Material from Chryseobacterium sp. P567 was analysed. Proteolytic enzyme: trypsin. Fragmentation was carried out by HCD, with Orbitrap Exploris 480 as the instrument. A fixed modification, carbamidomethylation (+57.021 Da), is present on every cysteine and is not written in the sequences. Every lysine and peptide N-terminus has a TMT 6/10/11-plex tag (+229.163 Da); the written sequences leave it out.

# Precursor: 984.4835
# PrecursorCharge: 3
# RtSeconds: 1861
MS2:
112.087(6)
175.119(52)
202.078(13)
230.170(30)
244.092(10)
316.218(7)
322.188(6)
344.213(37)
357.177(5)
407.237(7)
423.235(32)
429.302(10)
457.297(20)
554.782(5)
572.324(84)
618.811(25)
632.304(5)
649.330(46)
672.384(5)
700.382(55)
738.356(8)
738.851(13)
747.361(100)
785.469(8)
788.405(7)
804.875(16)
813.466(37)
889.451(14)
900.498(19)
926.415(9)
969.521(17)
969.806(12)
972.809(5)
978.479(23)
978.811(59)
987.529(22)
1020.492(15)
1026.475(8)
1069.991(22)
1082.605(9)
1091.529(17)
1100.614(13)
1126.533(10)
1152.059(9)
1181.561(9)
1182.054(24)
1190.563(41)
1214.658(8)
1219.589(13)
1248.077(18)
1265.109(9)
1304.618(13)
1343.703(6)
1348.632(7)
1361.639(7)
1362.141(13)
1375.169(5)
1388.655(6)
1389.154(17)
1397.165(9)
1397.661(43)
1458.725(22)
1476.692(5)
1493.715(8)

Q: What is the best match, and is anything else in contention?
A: NLDQISSINEDQEQAMTRPETFR, probability 0.99

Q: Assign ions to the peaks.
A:
R-17 immonium	112.087
y(1)	175.119
cleaved tag	230.170
internal-DQ	244.092
a(1)	316.218
y(2)	322.188
b(1)	344.213
internal-LDQ	357.177
y(3)	423.235
a(2)	429.302
b(2)	457.297
y(9)^2	554.782
b(3)	572.324
y(10)^2	618.811
y(5)-17	632.304
y(5)	649.330
a(4)	672.384
b(4)	700.382
y(12)-18^2	738.356
y(12)-17^2	738.851
y(12)^2	747.361
a(5)	785.469
y(6)-17	788.405
y(13)^2	804.875
b(5)	813.466
y(7)-17	889.451
b(6)	900.498
y(15)^2	926.415
b(7)-18	969.521
p-18^3	978.479
p-17^3	978.811
b(7)	987.529
y(8)-17	1020.492
y(17)^2	1026.475
y(18)^2	1069.991
b(8)-18	1082.605
y(9)-17	1091.529
b(8)	1100.614
y(19)^2	1126.533
b(18)^2	1152.059
y(20)-18^2	1181.561
y(20)-17^2	1182.054
y(20)^2	1190.563
b(9)	1214.658
y(10)-17	1219.589
y(21)^2	1248.077
b(20)^2	1265.109
y(22)^2	1304.618
b(10)	1343.703
y(11)-17	1348.632
b(22)^2	1389.154
b(11)	1458.725
y(12)-17	1476.692
y(12)	1493.715

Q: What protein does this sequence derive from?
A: RagB/SusD family nutrient uptake outer membrane protein (EU348_04205, A0A411DJG9, Chryseobacterium indologenes), residues 25 to 47.

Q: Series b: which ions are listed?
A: b1, b2, b3, b4, b5, b6, b7, b8, b9, b10, b11, b18, b20 and b22.

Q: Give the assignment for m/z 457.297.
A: Ion b(2) is the peak at m/z 457.297: the first 2 residues (NL), charge 1+.